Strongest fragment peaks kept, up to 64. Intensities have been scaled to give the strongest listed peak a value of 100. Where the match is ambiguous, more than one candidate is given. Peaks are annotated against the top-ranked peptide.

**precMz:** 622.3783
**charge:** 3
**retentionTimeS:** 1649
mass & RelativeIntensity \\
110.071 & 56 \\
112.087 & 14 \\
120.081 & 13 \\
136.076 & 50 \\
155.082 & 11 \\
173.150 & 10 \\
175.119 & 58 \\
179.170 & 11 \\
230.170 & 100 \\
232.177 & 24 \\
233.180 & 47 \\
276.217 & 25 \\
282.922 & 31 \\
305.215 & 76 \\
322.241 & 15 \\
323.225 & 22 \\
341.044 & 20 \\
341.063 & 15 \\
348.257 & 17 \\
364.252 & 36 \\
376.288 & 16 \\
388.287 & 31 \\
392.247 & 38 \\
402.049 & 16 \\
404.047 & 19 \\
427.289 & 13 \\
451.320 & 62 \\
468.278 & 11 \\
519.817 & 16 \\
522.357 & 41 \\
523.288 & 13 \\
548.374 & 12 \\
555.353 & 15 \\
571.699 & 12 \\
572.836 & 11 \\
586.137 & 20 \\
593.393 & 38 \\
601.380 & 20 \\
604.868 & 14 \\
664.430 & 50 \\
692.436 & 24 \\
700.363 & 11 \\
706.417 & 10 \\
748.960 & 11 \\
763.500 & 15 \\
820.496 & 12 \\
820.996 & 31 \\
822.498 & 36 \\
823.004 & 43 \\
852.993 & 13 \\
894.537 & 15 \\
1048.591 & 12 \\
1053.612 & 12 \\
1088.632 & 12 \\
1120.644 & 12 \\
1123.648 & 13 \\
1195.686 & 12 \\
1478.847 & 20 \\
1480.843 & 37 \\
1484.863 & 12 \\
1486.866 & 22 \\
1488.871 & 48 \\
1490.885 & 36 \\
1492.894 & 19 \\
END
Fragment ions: 451.32 -> y1, 522.36 -> y2, 593.39 -> y3, 664.43 -> y4, 763.50 -> y5, 392.25 -> b1, 523.29 -> b2, 364.25 -> a1, 305.22 -> cleaved tag
Possible peptides: {"(+304.21)-SMK(+304.21)M(+15.99)VAAAK(+304.21)": "60%", "(+304.21)-SM(+15.99)K(+304.21)MVAAAK(+304.21)": "35%"}
Protein match: ATP synthase F(1) complex subunit gamma, mitochondrial (ATP5F1C, P36542)
Protein's organism: Homo sapiens

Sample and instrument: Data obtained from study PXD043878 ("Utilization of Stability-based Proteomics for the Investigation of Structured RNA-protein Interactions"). Sample from Homo sapiens. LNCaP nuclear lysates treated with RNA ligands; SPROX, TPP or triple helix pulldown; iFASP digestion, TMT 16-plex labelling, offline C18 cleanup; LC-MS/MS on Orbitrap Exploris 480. Sample conditions: strain: LNCaP; material: nuclear lysate. The digestion used trypsin. Which instrument and fragmentation? Orbitrap Exploris 480 and HCD.